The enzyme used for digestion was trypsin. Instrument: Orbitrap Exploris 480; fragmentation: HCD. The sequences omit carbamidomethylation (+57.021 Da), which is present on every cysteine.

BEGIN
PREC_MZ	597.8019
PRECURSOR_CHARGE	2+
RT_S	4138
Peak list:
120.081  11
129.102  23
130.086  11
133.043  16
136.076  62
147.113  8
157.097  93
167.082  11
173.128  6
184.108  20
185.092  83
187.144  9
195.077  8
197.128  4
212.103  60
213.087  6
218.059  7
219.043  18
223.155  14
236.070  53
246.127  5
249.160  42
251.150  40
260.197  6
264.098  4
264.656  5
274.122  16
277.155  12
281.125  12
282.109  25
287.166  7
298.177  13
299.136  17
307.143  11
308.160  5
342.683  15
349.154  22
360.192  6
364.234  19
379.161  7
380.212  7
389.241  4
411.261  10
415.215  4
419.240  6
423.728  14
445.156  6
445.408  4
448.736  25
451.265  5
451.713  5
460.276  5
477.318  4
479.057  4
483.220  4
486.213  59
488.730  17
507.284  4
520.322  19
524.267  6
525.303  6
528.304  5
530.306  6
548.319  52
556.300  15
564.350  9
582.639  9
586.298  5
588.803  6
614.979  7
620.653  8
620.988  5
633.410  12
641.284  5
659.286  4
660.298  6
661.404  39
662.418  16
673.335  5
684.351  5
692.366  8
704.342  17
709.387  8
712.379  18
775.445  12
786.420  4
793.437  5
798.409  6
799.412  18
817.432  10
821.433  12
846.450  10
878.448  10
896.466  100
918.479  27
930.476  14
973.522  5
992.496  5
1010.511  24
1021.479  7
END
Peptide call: SPNPSLLHLCG [confident, 99%]
PTMs: only the fixed ones
Chemical formula: C51H83N15O16S
Error: +2.5 ppm
Observed mass: 1193.589 Da
Order not shown by the fragments: S1-P2, C10-G11
Peak identities:
896.466	y(8)
157.097	a(2)
185.092	b(2)
212.103	int. PN
486.213	y(4)
236.070	y(2)
548.319	int. PSLLH
251.150	int. LH
661.404	int. PSLLHL
448.736	y(8)++
282.109	b(3)-NH3
1010.511	y(9)
349.154	y(3)
184.108	int. PN-CO
364.234	int. LLH
799.412	y(7)
712.379	y(6)
299.136	b(3)
133.043	imm(C(cam))
274.122	int. LC
223.155	int. LH-CO
423.728	b(8)++
298.177	int. PSL
281.125	b(3)-H2O
167.082	b(2)-H2O
846.450	b(8)
878.448	y(8)-H2O
411.261	int. PSLL
692.366	b(7)-NH3
709.387	b(7)
379.161	b(4)-NH3
218.059	y(2)-H2O
524.267	int. LHLC
246.127	int. LC-CO
451.265	int. SLLH
992.496	y(9)-H2O
477.318	int. LLHL
483.220	b(5)
415.215	b(8)-NH3++